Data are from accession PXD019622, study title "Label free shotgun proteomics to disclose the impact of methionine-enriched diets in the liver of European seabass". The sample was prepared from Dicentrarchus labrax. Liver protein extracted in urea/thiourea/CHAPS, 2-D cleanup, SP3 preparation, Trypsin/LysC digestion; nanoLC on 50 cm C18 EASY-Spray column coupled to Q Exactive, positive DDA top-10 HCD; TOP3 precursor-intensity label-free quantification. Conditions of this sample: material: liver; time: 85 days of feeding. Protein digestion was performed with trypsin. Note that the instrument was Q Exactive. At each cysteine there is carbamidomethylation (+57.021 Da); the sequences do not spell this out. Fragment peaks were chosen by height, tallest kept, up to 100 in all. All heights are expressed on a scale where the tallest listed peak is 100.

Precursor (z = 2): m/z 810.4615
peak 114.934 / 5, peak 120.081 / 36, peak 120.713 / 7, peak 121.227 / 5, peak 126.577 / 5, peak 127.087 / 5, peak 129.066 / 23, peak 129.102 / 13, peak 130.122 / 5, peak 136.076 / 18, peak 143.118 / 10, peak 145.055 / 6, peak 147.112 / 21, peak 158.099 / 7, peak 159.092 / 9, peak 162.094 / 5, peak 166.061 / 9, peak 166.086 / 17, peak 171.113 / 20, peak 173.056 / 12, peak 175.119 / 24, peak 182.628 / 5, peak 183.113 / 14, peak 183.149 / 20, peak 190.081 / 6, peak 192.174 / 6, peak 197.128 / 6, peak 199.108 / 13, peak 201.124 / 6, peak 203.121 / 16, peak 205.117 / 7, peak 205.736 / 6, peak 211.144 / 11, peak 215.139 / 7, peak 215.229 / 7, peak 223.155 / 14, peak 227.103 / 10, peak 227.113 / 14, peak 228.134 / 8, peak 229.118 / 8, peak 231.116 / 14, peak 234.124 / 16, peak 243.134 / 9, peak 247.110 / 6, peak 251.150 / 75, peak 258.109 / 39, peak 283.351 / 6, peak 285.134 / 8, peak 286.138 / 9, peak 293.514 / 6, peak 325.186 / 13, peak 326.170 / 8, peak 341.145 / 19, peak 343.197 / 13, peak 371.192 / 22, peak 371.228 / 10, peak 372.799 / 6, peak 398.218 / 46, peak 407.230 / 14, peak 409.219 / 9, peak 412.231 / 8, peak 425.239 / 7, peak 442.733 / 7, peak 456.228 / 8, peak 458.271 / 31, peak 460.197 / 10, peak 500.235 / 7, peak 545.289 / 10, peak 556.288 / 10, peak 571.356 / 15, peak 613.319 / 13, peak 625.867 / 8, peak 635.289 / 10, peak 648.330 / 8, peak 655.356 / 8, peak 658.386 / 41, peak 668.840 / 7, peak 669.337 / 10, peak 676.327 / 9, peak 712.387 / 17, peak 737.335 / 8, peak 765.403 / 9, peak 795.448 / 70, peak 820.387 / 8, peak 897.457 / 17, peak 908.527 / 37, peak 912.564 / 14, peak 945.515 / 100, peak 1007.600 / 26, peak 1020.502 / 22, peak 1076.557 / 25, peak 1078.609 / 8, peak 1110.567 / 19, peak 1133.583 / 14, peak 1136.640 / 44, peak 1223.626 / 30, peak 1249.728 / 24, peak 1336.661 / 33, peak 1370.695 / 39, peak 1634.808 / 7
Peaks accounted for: 175.119 y1, 458.271 y4, 571.356 y5, 658.386 y6, 795.448 y7, 908.527 y8, 1007.600 y9, 1136.640 y10, 1249.728 y11, 129.066 b2, 258.109 b3, 371.192 b4, 613.319 b6, 712.387 b7, 343.197 a4
Interpretation: GAEILEVLHSLPSVR, firm, 99%
Molecular formula: C72H122N20O22 | Calculated mass: 1618.9043 Da | Precursor error: +2.6 ppm | Intensity explained: 28% | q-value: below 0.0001 | Measured neutral mass: 1618.908 Da | Order not fixed by the main ion series: G1-A2, P12-V14